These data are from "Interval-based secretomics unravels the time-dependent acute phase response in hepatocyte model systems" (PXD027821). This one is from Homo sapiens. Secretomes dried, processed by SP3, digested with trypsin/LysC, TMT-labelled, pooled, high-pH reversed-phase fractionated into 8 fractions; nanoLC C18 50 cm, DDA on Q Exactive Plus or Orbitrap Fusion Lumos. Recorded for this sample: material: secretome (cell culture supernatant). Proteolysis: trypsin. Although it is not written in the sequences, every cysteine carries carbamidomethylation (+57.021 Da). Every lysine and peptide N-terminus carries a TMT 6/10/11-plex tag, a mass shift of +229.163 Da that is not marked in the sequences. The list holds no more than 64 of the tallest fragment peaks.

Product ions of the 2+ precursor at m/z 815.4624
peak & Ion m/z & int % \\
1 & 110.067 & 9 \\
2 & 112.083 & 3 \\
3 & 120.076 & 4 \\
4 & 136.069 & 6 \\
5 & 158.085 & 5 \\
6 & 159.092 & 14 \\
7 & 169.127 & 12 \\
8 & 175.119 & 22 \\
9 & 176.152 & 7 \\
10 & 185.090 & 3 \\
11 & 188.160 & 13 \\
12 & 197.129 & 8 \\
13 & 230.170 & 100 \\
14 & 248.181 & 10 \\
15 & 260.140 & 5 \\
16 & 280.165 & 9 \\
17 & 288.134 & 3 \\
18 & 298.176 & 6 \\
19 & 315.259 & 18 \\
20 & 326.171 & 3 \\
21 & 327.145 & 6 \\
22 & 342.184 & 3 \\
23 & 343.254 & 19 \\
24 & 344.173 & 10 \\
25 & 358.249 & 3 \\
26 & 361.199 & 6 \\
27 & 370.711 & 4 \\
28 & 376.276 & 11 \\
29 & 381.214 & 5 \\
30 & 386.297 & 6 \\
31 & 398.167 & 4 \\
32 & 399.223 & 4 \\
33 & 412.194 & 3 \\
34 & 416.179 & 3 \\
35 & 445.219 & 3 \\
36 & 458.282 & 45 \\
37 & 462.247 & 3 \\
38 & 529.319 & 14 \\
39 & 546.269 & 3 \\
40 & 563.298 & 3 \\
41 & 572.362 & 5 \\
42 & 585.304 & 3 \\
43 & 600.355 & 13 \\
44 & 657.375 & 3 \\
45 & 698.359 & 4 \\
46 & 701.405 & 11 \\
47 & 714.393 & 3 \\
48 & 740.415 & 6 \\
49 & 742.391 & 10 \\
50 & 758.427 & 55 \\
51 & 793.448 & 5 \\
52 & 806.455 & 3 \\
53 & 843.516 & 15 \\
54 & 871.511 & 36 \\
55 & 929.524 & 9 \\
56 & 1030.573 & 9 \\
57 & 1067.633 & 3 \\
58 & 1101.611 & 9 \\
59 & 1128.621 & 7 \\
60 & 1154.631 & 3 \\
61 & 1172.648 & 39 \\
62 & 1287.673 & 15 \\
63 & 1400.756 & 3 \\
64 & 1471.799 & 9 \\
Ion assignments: immonium W (159.092), y1 (175.119), int(PV) (197.129), intact tag (230.170), int(TW-CO) (260.140), int(PVT-H2O) (280.165), int(TW) (288.134), int(PVT) (298.176), a1 (315.259), b1 (343.254), y2-NH3 (344.173), y2 (361.199), int(PVTT) (399.223), y3-NH3 (445.219), b2 (458.282), y3 (462.247), b3 (529.319), y4-NH3 (546.269), y4 (563.298), a4 (572.362), int(PVTTW) (585.304), b4 (600.355), b5 (701.405), b6-H2O (740.415), y6-NH3 (742.391), b6 (758.427), precursor-H2O++ (806.455), a7 (843.516), b7 (871.511), y8 (929.524), y9 (1030.573), b9 (1067.633), y10 (1101.611), y11-H2O (1154.631), y11 (1172.648), y12 (1287.673)
Leading candidate: IDAATGIPVTTWR
Confidence: 0.99
Alternative assignments: n/a
Formula: C71[13C]4H121N18[15N]O21; Stretches of unproven order: P8-V9